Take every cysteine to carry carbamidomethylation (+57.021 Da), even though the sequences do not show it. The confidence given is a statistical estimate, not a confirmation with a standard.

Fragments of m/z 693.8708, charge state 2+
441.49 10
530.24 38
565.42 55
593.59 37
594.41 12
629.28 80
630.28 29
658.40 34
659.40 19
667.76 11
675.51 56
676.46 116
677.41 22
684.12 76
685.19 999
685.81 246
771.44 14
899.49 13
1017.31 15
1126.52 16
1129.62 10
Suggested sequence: QETEQLKNQIR
Confidence: 0.99
Modified residues: none
Calculated monoisotopic mass: 1385.7263 Da
Precursor error: +0.5 ppm
Explained intensity: 73%
Backbone bonds with an ion: 3 of 10
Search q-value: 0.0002
From protein: Guanine nucleotide-binding protein subunit beta (CGI_10019080, K1PWZ3)
Location: 10-20
Protein's organism: Magallana gigas
Labelled peaks:
530.24,y4
565.42,y9^2+
658.40,y5
659.40,y5 isotope
685.19,prec-H2O^2+
685.81,prec-NH3^2+

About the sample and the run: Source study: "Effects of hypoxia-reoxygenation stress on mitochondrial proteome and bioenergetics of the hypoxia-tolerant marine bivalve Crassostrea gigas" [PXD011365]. Species: Magallana gigas. Conditions of this sample: material: gill mitochondria; extract: phosphoprotein-enriched mitochondrial proteins. Proteins were subjected to digestion with trypsin. Low-resolution MS/MS; allow 0.5 m/z on fragment masses.